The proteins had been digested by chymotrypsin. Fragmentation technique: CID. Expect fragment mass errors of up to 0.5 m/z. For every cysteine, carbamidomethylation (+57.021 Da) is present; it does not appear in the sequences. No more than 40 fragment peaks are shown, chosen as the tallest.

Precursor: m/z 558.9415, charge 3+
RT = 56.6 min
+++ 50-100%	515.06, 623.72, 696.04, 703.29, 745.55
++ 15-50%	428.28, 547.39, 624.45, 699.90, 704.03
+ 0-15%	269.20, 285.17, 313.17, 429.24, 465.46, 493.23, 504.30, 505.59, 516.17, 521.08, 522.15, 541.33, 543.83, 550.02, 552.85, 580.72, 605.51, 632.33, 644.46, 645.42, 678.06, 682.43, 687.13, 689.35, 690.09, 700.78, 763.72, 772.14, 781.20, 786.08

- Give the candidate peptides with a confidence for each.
  NAVTESEKALQSNHF
Assignment confidence: very high
Could also be: -

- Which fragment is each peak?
  b(3) 285.17, y(4) 504.30, b(5) 515.06, b(5) 13C 516.17, y(14)+++ 521.08, y(10)++ 580.72, y(5) 632.33, y(11)++ 645.42, y(12)++ 696.04, y(13)++ or y(6) 745.55

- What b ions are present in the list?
  b3 and b5.

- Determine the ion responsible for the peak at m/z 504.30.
  That's y(4) at m/z 504.30, in other words the last 4 residues (SNHF), charge 1+.